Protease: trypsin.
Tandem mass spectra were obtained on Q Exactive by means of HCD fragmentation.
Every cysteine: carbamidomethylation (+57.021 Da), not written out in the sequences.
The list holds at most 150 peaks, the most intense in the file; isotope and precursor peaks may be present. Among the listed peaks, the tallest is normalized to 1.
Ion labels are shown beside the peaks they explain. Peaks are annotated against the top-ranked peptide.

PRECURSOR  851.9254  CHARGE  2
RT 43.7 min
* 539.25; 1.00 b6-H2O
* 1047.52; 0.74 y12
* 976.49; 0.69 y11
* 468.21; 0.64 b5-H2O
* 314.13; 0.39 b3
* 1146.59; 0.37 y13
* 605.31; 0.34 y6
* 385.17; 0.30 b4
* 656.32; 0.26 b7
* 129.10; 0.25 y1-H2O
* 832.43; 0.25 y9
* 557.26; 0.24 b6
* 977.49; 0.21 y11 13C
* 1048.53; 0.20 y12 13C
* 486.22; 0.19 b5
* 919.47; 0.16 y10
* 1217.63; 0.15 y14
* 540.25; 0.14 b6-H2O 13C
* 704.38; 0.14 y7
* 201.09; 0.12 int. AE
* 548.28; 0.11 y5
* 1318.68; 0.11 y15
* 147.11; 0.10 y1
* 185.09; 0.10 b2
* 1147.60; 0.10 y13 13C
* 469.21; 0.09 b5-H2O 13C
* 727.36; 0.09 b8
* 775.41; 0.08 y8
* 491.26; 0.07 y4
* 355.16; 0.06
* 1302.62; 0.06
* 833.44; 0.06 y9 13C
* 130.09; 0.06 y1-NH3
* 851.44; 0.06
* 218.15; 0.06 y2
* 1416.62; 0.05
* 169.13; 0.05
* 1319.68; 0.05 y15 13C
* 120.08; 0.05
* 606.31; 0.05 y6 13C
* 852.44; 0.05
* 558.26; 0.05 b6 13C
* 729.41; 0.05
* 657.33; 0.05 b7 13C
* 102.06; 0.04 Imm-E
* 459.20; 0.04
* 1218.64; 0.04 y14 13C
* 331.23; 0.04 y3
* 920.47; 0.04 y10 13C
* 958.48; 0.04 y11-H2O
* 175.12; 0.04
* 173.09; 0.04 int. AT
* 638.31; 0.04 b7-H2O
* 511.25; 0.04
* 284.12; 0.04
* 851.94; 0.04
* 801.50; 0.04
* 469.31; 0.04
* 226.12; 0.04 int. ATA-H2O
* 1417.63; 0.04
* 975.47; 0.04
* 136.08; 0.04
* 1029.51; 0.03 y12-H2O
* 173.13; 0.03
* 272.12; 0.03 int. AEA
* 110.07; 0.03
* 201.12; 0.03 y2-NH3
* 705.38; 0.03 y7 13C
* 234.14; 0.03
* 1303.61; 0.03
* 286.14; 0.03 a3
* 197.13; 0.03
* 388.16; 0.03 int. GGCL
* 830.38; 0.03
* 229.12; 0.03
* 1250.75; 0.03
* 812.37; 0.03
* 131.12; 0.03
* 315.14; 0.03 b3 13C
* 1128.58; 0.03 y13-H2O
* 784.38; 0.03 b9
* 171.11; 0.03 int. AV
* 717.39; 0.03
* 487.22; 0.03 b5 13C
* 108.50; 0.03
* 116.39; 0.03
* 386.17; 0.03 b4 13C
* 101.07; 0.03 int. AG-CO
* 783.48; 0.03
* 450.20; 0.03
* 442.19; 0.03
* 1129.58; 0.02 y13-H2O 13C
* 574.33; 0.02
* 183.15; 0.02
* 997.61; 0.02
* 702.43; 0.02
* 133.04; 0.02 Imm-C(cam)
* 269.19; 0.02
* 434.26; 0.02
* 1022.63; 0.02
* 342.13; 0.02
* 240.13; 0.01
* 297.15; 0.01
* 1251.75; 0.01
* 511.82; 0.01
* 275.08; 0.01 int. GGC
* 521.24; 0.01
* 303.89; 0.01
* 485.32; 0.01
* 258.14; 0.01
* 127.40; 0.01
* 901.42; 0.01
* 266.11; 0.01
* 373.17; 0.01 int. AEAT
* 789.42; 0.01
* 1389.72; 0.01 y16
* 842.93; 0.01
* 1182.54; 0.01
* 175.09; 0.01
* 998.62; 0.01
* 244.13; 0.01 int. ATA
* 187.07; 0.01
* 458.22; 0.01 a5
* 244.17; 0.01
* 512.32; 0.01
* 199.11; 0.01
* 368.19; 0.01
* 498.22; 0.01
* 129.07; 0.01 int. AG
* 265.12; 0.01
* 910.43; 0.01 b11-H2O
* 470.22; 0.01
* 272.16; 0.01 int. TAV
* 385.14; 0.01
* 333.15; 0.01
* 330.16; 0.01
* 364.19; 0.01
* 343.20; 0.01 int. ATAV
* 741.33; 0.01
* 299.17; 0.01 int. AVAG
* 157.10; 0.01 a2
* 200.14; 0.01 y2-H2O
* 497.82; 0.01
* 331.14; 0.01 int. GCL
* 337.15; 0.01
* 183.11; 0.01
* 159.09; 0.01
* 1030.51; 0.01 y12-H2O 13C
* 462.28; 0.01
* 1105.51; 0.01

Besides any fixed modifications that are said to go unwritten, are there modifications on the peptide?
Yes, this peptide carries acetylation on the N-terminus.

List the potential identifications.
[Acetyl]-AAEATAVAGSGAVGGCLAK
Probability correct: 99%

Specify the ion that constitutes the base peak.
Identity of m/z 539.25: b6-H2O - the first 6 residues (AAEATA), charge 1+ after loss of water.

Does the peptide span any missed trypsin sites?
No site was missed.

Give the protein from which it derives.
Choline/ethanolamine kinase (CHKB, Q9Y259), residues 2 to 20.